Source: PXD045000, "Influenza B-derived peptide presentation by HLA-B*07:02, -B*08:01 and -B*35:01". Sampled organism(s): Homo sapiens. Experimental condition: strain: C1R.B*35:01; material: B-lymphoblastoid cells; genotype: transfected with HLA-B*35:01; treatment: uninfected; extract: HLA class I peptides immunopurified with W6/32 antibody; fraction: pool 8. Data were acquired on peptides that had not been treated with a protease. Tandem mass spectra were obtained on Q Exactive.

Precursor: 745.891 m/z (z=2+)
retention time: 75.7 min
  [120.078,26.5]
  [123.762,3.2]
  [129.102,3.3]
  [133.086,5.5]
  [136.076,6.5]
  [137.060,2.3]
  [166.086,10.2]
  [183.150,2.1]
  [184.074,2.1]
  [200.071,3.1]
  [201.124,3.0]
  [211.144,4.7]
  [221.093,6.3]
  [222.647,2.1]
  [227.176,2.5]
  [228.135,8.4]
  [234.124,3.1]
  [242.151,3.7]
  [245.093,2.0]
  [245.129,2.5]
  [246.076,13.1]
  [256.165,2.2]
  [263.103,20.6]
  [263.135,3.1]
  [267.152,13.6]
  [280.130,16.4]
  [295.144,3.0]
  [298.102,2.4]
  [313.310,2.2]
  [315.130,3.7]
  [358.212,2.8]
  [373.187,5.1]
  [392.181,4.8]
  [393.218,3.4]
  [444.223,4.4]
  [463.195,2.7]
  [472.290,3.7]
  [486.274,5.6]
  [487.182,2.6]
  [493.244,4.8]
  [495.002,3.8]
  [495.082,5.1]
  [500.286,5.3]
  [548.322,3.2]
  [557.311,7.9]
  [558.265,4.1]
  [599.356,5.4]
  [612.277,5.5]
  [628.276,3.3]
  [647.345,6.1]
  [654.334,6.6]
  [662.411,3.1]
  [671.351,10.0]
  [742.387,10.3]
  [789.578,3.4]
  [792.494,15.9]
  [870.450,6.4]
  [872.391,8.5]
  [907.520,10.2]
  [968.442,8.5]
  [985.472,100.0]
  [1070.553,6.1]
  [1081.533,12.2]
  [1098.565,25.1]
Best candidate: LPFQANAQDIINF
Estimated probability: 0.99
Formula: C69H103N17O20
Monoisotopic mass: 1489.7565 Da
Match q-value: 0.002
From protein: G-rich sequence factor 1 (GRSF1, Q12849)
Interpreted peaks: 166.09 (y1) | 280.13 (y2) | 393.22 (y3) | 211.14 (b2) | 358.21 (b3) | 486.27 (b4) | 557.31 (b5) | 671.35 (b6) | 742.39 (b7) | 870.45 (b8) | 985.47 (b9) | 1098.57 (b10) | 263.10 (y2-NH3) | 654.33 (b6-NH3) | 968.44 (b9-NH3) | 1081.53 (b10-NH3) | 183.15 (a2) | 227.18 (internal II) | 228.14 (internal IN) | 245.13 (internal PF) | 315.13 (internal AQD) | 373.19 (internal PFQ) | 444.22 (internal PFQA) | 558.27 (internal PFQAN) | 120.08 (immonium F)